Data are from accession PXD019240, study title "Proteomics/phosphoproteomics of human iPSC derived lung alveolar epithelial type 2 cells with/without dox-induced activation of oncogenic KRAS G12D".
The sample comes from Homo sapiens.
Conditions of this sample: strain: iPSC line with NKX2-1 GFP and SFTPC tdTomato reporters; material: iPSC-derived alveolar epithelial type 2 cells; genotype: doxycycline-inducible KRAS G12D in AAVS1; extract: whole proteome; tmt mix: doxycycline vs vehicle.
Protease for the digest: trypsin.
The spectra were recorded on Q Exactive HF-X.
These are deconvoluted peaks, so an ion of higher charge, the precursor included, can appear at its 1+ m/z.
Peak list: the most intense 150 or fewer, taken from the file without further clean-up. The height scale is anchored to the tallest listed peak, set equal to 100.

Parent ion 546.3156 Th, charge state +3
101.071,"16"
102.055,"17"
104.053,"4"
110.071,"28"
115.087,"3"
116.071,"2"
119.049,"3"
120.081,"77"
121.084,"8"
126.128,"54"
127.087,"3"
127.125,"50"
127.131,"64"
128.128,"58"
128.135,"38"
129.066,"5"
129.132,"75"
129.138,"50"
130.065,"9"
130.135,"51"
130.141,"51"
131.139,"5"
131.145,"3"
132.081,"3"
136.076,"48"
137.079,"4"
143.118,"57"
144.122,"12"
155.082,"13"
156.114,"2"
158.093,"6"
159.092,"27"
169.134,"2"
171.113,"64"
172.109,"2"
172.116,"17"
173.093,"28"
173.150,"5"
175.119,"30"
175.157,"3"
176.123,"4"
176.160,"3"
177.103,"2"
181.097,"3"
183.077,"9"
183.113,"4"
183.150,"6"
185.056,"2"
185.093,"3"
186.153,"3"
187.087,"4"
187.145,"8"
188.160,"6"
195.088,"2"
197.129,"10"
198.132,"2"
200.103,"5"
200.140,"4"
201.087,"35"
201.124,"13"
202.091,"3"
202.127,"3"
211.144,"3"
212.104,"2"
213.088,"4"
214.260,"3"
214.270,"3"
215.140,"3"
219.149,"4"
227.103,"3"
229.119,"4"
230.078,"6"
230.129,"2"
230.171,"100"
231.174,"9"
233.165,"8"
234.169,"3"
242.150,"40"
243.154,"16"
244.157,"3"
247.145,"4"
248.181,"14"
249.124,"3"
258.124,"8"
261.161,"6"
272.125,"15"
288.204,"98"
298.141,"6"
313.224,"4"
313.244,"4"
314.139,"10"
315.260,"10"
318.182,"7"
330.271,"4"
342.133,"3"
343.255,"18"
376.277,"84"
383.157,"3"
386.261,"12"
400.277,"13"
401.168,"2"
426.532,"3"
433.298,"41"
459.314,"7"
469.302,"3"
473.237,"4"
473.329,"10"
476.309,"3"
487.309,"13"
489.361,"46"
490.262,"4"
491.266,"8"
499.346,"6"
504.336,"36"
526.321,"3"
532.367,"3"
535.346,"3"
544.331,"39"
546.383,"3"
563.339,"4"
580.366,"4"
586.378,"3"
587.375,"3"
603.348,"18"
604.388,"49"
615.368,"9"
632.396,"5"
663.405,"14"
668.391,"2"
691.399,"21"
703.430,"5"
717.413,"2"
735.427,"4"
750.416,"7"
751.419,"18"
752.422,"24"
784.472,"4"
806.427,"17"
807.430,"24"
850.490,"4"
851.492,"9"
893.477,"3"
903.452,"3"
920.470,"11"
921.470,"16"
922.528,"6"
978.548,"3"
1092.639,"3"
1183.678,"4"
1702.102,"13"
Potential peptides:
#1 [TMT6plex]-IGSGFDNIDIK[TMT6plex] [99%]
Modified residues: a TMT 6/10/11-plex tag on the N-terminus and a TMT 6/10/11-plex tag on K11; Elemental formula: C68[13C]8H123N15[15N]2O22; Theoretical neutral mass: 1635.9238 Da; Mass error: +0.7 ppm; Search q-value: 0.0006; From protein: C-terminal-binding protein 1 (CTBP1, Q13363); Taxon: Homo sapiens; Observed mass: 1635.925 Da; Residues the ladder does not order: none
Ion assignments:
376.28: y1
489.36: y2
604.39: y3
343.26: b1
400.28: b2
487.31: b3
544.33: b4
691.40: b5
806.43: b6
920.47: b7
586.38: y3-H2O
469.30: b3-H2O
526.32: b4-H2O
315.26: a1
459.31: a3
663.41: a5
120.08: Imm-F
230.17: whole tag
126.13: reporter ion
127.13: reporter ion
127.13: reporter ion
128.13: reporter ion
128.14: reporter ion
129.13: reporter ion
129.14: reporter ion
130.14: reporter ion
130.14: reporter ion
131.14: reporter ion
131.15: reporter ion
121.08: Imm-F M+1
231.17: whole tag M+1